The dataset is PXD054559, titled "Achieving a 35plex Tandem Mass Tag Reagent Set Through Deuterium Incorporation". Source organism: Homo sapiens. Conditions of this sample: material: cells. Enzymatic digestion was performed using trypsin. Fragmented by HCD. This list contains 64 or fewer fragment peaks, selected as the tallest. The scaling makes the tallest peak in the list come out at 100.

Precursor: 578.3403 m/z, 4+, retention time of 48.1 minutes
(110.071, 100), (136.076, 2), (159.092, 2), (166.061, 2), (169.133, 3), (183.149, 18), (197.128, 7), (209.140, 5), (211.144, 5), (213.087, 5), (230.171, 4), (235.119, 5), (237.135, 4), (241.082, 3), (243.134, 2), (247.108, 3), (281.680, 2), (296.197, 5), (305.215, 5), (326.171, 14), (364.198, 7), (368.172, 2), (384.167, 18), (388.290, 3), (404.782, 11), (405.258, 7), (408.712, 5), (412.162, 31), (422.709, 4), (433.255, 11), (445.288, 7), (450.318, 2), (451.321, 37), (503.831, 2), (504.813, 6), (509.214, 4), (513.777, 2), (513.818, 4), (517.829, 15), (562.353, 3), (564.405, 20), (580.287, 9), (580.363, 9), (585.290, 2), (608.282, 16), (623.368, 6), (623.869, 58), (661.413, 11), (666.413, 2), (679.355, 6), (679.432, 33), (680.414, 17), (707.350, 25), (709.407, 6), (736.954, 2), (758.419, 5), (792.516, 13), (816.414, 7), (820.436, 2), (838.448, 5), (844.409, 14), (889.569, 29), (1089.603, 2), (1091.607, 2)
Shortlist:
#1 [+304.2071]-AK[+304.2071]PEPDILEEEK[+304.2071]	99%
Modified residues: a TMTpro tag on the N-terminus, a TMTpro tag on K2 and a TMTpro tag on K12
Molecular formula: C85[13C]21H175N17[15N]6O32
Calculated monoisotopic mass: 2309.3300 Da
Intensity explained: 27%
Source protein: Transmembrane protein 192 (TMEM192, Q8IY95)
Species: Homo sapiens
Observed mass: 2309.332 Da
Residues whose order the peaks leave open: A1-K2, P3-E4, P5-D6
Interpreted peaks:
y2-H2O²⁺	281.680
cleaved tag	305.215
internal-PDI	326.171
b2²⁺	404.782
y1	451.321
b4²⁺	517.829
y2-H2O	562.353
y2	580.363
b6²⁺	623.869
b7²⁺	680.414
y3	709.407
b8²⁺	736.954
y4-H2O	820.436
y4	838.448